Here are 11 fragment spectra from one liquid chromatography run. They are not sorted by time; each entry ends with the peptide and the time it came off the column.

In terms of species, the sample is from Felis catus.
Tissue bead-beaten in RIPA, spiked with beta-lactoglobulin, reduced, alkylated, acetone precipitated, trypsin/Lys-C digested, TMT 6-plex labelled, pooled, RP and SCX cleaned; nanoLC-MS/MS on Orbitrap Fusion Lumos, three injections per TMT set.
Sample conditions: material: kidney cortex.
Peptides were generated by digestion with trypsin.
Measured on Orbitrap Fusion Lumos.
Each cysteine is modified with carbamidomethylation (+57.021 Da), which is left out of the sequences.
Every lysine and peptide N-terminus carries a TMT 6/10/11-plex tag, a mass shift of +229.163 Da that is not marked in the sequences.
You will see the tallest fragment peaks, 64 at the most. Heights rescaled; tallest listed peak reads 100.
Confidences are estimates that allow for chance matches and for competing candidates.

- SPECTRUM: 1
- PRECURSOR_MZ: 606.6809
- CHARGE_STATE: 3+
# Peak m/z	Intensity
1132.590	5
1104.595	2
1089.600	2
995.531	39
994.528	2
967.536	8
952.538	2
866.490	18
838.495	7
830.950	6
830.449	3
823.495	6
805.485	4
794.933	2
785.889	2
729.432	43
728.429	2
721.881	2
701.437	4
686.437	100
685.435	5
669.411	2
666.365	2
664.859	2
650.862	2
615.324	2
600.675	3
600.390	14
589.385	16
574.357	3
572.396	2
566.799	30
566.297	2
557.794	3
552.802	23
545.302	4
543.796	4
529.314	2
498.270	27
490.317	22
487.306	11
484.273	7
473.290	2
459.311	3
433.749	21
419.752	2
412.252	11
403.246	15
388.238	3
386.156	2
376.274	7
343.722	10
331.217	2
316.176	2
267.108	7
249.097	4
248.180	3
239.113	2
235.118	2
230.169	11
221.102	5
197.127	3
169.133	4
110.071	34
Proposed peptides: {"TGVIEHEHPVNK": "very high, 99%"}
Assignments: imm. H (110.071), int. PV-CO (169.133), int. PV (197.127), whole tag (230.169), int. HP (235.118), int. EH-CO (239.113), int. EH-H2O (249.097), int. EH (267.108), b1 (331.217), y4++ (343.722), y1 (376.274), b2 (388.238), y5++ (412.252), b6++ (433.749), a3 (459.311), y2-NH3 (473.290), b3 (487.306), y2 (490.317), b7++ (498.270), y7++ (545.302), b8-H2O++ (557.794), b8++ (566.799), a4 (572.396), y3 (589.385), b4 (600.390), parent-H2O+++ (600.675), b9++ (615.324), b10++ (664.859), y9++ (666.365), y4-NH3 (669.411), y4 (686.437), a5 (701.437), b11++ (721.881), b5 (729.432), y5 (823.495), a6 (838.495), b6 (866.490), y6 (952.538), a7 (967.536), b7 (995.531), y7 (1089.600), a8 (1104.595), b8 (1132.590)
Eluted at 24.3 min

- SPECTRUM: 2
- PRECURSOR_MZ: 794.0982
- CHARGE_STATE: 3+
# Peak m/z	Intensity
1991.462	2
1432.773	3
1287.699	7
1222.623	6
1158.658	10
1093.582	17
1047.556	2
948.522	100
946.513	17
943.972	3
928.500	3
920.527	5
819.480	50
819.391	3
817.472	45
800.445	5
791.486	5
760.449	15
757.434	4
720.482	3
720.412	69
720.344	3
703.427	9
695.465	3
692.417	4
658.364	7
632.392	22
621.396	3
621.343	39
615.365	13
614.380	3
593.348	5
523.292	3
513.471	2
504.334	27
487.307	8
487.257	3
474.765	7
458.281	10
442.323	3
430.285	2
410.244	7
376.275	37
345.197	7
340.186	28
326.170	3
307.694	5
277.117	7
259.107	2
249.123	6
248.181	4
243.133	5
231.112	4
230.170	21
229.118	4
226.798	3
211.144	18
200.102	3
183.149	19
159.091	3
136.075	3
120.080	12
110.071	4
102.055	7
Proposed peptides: {"DLYVVEPLEFEGGAQQK": "very high, 99%"}
Assignments: imm. E (102.055), imm. F (120.080), imm. Y (136.075), int. PL-CO (183.149), int. AQ (200.102), int. PL (211.144), int. VE (229.118), whole tag (230.170), int. LE (243.133), int. EF-CO (249.123), int. EF-H2O (259.107), int. EF (277.117), int. VEP (326.170), int. EPL (340.186), b1 (345.197), y1 (376.275), a2 (430.285), b2 (458.281), int. PLEF (487.257), y2-NH3 (487.307), y2 (504.334), a3 (593.348), y3-H2O (614.380), y3-NH3 (615.365), b3 (621.343), y3 (632.392), a4 (692.417), y4 (703.427), b4 (720.412), y5 (760.449), a5 (791.486), y6-NH3 (800.445), y6 (817.472), b5 (819.480), a6 (920.527), y7-H2O (928.500), y7 (946.513), b6 (948.522), y8 (1093.582), b8 (1158.658), y9 (1222.623), b9 (1287.699), y11 (1432.773)
Eluted at 143.3 min

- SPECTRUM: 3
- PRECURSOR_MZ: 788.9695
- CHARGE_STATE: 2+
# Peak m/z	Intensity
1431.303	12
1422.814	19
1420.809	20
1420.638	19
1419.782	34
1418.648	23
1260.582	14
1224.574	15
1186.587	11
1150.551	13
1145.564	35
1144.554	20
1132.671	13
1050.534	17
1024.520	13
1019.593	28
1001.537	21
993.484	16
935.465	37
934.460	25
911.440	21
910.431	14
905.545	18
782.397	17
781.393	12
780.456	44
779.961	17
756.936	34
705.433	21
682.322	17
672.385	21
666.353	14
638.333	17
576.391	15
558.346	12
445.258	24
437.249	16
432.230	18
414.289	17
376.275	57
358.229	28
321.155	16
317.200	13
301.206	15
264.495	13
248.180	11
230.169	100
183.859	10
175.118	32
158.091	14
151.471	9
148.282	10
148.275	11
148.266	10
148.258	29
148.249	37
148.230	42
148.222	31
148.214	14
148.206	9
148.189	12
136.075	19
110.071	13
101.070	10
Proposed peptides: {"QSINTVESLK": "very high, 99%"}
Assignments: imm. Q (101.070), whole tag (230.169), b1 (358.229), y1 (376.275), b2 (445.258), b3 (558.346), y3 (576.391), b4 (672.385), y4 (705.433), parent-H2O++ (779.961), parent-NH3++ (780.456), y6 (905.545), b7 (1001.537), y7 (1019.593), y8 (1132.671)
Eluted at 69.6 min

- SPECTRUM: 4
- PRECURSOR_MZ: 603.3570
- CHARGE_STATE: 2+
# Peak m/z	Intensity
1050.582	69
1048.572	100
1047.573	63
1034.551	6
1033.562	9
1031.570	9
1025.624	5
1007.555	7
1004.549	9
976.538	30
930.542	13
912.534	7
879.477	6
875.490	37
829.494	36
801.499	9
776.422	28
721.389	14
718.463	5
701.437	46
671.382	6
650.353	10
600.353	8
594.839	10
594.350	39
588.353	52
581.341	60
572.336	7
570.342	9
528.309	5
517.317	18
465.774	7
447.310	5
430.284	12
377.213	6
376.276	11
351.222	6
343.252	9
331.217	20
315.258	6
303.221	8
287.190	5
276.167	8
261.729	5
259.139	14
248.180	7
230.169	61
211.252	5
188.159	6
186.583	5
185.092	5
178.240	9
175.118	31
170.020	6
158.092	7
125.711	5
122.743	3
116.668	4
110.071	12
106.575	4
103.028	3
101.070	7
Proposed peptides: {"TVSALQTTR": "very high, 99%"}
Assignments: imm. Q (101.070), y1-NH3 (158.092), y1 (175.118), whole tag (230.169), y2-NH3 (259.139), y2 (276.167), a1 (303.221), b1 (331.217), y3 (377.213), b2 (430.284), b3 (517.317), b4-H2O (570.342), b4 (588.353), parent-H2O++ (594.350), parent-NH3++ (594.839), y6-H2O (671.382), b5 (701.437), y7 (776.422), a6 (801.499), b6 (829.494), y8 (875.490), b7-H2O (912.534), b7 (930.542)
Eluted at 29.2 min

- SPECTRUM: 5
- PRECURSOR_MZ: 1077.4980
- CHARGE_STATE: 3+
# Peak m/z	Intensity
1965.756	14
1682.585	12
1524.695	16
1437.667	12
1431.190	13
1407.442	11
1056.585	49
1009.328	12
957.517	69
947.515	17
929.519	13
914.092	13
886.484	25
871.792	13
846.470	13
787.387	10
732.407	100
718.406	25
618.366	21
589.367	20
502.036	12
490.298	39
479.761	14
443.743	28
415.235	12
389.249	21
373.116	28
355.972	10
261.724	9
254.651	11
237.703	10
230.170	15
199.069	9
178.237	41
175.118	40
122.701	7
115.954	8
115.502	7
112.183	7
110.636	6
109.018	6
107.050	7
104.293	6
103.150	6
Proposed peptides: {"LSTSNPGAVCETEMSSCNETQEVTTIR": "very high, 99%"}
Assignments: y1 (175.118), whole tag (230.170), y3 (389.249), y4 (490.298), y5 (589.367), b4 (618.366), y6 (718.406), b5 (732.407), y7 (846.470), b7 (886.484), a8 (929.519), y8 (947.515), b8 (957.517), b9 (1056.585), y12 (1437.667), y13 (1524.695)
Eluted at 103.4 min

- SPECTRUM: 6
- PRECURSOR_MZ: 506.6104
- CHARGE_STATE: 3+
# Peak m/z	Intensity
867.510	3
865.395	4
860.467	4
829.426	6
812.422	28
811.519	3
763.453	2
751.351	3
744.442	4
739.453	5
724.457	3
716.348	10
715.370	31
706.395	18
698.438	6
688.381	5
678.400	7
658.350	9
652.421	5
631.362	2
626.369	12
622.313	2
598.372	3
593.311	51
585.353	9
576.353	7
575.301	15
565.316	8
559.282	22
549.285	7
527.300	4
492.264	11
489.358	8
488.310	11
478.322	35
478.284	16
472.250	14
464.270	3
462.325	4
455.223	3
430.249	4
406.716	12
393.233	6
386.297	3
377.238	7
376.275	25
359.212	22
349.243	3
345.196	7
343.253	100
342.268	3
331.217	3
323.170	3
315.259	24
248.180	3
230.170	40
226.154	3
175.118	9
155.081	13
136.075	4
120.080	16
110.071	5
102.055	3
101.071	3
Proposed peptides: {"DFTIPGVSPAER": "very high, 99%"}
Assignments: imm. E (102.055), imm. F (120.080), y1 (175.118), whole tag (230.170), b1 (345.196), y8++ (406.716), y4-NH3 (455.223), a2 (464.270), y4 (472.250), b2 (492.264), y5 (559.282), a3 (565.316), b3-H2O (575.301), b3 (593.311), y6 (658.350), a4 (678.400), b4-H2O (688.381), b4 (706.395), y7 (715.370), y8 (812.422), b6 (860.467)
Probable second peptide in the scan: AEPVIQYLK (3+, m/z 506.98): y1 (376.275), b2 (430.249), y2 (489.358), b3 (527.300), b4 (626.369), y3 (652.421), b5 (739.453), b6 (867.510)
Eluted at 114.0 min

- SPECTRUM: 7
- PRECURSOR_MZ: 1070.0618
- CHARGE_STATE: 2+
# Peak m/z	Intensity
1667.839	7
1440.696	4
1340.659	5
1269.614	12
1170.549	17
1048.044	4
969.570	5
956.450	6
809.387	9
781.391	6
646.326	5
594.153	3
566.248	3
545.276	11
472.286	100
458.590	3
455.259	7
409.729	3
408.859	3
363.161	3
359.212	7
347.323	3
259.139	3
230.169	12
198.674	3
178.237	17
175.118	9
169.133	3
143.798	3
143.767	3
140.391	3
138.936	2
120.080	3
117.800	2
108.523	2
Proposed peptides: {"EGETYFDVVAVIDPVTR": "very high, 99%"}
Assignments: imm. F (120.080), y1 (175.118), whole tag (230.169), y2-NH3 (259.139), b1 (359.212), y4-NH3 (455.259), y4 (472.286), b3 (545.276), b4 (646.326), a5 (781.391), b5 (809.387), b6 (956.450), y9 (969.570), b8 (1170.549), b9 (1269.614), b10 (1340.659), b13 (1667.839)
Eluted at 152.9 min

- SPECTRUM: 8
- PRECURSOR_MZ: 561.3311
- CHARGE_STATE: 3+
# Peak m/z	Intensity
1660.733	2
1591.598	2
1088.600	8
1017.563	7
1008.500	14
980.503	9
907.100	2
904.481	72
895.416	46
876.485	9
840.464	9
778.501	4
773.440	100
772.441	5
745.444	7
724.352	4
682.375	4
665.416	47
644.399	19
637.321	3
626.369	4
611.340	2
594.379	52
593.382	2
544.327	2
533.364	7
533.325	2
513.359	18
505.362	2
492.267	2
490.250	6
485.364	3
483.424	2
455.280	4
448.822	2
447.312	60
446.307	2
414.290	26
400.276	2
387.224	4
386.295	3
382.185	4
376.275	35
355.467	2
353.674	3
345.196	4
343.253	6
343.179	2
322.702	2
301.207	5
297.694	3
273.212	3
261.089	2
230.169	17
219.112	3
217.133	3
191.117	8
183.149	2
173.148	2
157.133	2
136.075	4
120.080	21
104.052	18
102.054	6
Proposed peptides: {"LGLMEMIAFAK": "very high, 99%"}
Assignments: imm. E (102.054), imm. M (104.052), imm. F (120.080), int. AF-CO (191.117), int. AF (219.112), whole tag (230.169), int. ME (261.089), y3++ (297.694), b1 (343.253), y1 (376.275), b2 (400.276), y2 (447.312), a3 (485.364), b3 (513.359), y3 (594.379), b4 (644.399), y4 (665.416), a5 (745.444), b5 (773.440), y5 (778.501), a6 (876.485), b6 (904.481), b7 (1017.563), b8 (1088.600)
Eluted at 157.4 min

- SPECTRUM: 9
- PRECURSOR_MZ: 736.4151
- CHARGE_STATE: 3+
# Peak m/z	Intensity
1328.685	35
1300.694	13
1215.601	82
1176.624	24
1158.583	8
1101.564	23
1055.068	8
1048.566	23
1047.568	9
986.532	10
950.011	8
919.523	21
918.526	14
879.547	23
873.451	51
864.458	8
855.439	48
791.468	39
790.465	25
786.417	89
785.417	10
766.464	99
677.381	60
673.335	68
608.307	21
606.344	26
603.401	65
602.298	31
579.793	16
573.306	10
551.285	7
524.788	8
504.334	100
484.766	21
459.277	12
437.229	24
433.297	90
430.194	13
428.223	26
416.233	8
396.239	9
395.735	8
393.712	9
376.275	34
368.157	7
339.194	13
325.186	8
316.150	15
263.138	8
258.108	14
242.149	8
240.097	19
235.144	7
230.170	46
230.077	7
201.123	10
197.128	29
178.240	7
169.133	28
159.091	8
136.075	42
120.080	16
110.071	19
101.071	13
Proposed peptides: {"GEADALSLDGGLIYVAGK": "very high, 99%"}
Assignments: imm. Y (136.075), int. LS (201.123), int. DGG (230.077), whole tag (230.170), int. YV-CO (235.144), int. ADA (258.108), int. YV (263.138), int. SLD (316.150), y1 (376.275), b2 (416.233), y2 (433.297), a3 (459.277), y3 (504.334), b4 (602.298), y4 (603.401), b5 (673.335), y5 (766.464), b6 (786.417), b7-H2O (855.439), b7 (873.451), y6 (879.547), b8 (986.532), b9 (1101.564), b10 (1158.583), b11 (1215.601), a12 (1300.694), b12 (1328.685)
Eluted at 147.1 min

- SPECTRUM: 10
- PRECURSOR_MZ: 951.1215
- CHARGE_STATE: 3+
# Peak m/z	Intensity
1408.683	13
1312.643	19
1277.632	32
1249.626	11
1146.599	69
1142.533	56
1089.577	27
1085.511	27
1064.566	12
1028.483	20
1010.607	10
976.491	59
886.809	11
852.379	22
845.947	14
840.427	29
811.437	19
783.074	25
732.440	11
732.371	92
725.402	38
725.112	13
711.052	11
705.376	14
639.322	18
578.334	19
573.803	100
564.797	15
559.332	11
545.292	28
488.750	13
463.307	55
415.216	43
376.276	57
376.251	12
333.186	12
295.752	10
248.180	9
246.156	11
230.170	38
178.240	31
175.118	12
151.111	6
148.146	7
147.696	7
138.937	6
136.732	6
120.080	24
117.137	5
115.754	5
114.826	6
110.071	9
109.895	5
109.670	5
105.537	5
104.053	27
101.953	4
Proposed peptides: {"TGQTDPFLGMMMGLGGGMDFDSK": "very high, 99%"}
Assignments: imm. M (104.053), imm. F (120.080), whole tag (230.170), y1 (376.276), y2 (463.307), y3 (578.334), y4 (725.402), b5 (732.371), y5 (840.427), b7 (976.491), y7 (1028.483), y8 (1085.511), b8 (1089.577), y9 (1142.533), b9 (1146.599), b10 (1277.632), y11 (1312.643), b11 (1408.683)
Eluted at 161.5 min

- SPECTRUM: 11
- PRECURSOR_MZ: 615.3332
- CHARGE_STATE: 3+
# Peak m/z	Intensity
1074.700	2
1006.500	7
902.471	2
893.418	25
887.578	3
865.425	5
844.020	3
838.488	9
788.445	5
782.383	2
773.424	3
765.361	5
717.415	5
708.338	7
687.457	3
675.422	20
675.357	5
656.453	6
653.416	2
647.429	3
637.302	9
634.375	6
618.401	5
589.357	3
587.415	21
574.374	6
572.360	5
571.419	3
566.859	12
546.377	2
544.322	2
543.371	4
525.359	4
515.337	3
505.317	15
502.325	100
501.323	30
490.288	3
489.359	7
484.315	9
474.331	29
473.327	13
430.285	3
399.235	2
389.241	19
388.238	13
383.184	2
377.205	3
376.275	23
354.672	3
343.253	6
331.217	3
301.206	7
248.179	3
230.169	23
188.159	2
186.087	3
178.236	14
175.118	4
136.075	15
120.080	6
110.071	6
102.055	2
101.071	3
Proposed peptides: {"DYEAGQLYGLEK": "very high, 99%"}
Assignments: imm. Q (101.071), imm. E (102.055), imm. Y (136.075), whole tag (230.169), y1 (376.275), y2 (505.317), y3 (618.401), b3 (637.302), y4 (675.422), b4 (708.338), b5 (765.361), y5 (838.488), a6 (865.425), b6 (893.418), b7 (1006.500)
Eluted at 110.5 min